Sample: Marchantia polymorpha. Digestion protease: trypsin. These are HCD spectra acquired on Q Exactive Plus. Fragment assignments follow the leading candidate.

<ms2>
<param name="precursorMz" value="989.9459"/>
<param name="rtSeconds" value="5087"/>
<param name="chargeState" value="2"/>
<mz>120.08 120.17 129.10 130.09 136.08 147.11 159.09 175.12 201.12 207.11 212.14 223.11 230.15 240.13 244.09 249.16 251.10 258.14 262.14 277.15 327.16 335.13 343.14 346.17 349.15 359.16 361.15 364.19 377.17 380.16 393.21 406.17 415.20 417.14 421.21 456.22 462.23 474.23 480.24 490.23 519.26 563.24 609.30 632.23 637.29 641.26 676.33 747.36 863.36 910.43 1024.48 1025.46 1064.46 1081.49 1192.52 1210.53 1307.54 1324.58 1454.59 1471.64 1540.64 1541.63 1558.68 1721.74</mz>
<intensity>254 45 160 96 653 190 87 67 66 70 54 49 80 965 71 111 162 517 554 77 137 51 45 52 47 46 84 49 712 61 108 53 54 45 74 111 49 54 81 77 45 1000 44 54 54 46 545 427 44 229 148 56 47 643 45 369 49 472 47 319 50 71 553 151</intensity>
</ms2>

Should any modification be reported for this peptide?
None to report.

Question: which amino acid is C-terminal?
It is lysine (K).

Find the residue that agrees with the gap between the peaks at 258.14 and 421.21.
With a residue mass of 163.06, tyrosine (Y) matches the gap of 163.07.

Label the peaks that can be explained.
147.11 (y1+), 262.14 (y2+), 377.17 (y3+), 563.24 (y4+), 676.33 (y5+), 747.36 (y6+), 910.43 (y7+), 1024.48 (y8+), 1081.49 (y9+), 1210.53 (y10+), 1324.58 (y11+), 1471.64 (y12+), 1558.68 (y13+), 1721.74 (y14+), 258.14 (b3+), 421.21 (b4+), 129.10 (y1-H2O+), 130.09 (y1-NH3+), 359.16 (y3-H2O+), 1064.46 (y9-NH3+), 1192.52 (y10-H2O+), 240.13 (b3-H2O+), 490.23 (b5-H2O+), 637.29 (b6-H2O+), 230.15 (a3+), 393.21 (a4+), 201.12 (int SI), 223.11 (int YS-CO), 244.09 (int NE), 249.16 (int IY-CO), 251.10 (int YS), 277.15 (int IY), 335.13 (int GNY), 346.17 (int SIY-H2O), 349.15 (int SFN), 364.19 (int SIY), 406.17 (int GNYA), 415.20 (int LWD), 417.14 (int WDD), 462.23 (int NYAL), 120.08 (immonium F), 136.08 (immonium Y), 159.09 (immonium W)

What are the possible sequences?
* GSIYSFNEGNYALWDDK (firm)